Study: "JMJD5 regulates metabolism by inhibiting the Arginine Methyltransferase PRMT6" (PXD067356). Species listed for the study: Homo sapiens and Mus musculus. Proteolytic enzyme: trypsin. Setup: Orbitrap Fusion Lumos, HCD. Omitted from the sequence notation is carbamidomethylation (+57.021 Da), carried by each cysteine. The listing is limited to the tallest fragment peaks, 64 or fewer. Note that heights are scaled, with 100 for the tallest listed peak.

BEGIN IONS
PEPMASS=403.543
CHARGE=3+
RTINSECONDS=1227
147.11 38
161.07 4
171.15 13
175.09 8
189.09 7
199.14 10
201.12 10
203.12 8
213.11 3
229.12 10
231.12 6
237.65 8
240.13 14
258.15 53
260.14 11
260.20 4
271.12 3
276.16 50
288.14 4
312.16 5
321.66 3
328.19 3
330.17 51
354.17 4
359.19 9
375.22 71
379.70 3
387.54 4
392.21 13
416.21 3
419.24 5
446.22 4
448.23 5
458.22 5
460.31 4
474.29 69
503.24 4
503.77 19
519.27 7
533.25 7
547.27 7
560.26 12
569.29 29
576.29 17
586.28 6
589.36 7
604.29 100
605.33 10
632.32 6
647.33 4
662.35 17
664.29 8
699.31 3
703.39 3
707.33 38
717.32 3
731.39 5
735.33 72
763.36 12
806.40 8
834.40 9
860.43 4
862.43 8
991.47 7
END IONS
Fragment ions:
147.11,y1
171.15,internal VV-CO
175.09,a2
189.09,internal ST
199.14,internal VV
201.12,internal VE-CO
203.12,internal MV-CO
229.12,internal VE
231.12,internal MV
237.65,y4++
258.15,y2-H2O
276.16,y2
288.14,internal GMV
328.19,internal VVE
359.19,b3
375.22,y3
446.22,b4
474.29,y4
503.77,y9++
519.27,a5
547.27,b5
569.29,y10++
576.29,a6
586.28,b6-H2O
604.29,b6
605.33,y5
662.35,y6
707.33,a7
717.32,b7-H2O
735.33,b7
806.40,a8
834.40,b8
Candidates, best first:
1. AMRSTGMVVEK, very strong
Modified residues: none
Formula: C49H89N15O16S2
Explained intensity: 76%
Backbone bonds with an ion: 10 of 10
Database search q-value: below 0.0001
Protein match: Folliculin-interacting protein 1 (FNIP1, Q8TF40)
Position in protein: 721-731
Organism: Homo sapiens
Order not shown by the fragments: none